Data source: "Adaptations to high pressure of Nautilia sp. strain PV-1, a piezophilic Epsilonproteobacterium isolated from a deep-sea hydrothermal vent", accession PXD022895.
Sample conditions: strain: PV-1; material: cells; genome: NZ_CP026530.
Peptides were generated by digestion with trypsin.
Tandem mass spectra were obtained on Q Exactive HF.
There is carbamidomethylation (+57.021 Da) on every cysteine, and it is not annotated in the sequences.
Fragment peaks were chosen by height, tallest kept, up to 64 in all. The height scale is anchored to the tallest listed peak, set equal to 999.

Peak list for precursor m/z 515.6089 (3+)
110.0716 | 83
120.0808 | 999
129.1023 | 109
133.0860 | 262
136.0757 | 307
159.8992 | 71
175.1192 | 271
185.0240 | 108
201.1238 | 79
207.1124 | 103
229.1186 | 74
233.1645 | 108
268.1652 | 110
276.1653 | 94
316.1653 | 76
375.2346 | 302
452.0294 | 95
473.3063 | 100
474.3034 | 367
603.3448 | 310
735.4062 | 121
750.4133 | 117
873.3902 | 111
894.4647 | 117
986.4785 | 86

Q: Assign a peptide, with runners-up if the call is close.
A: VSFIGFGSFEVVTR [99%]

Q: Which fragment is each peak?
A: [(175.1192, "y1"), (276.1653, "y2"), (375.2346, "y3"), (474.3034, "y4"), (603.3448, "y5"), (750.4133, "y6"), (894.4647, "y8"), (316.1653, "b3-H2O"), (201.1238, "int VT"), (229.1186, "int EV"), (120.0808, "imm. F")]

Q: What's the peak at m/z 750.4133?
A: For m/z 750.4133, the assignment is y6: the last 6 residues (FEVVTR), charge 1+.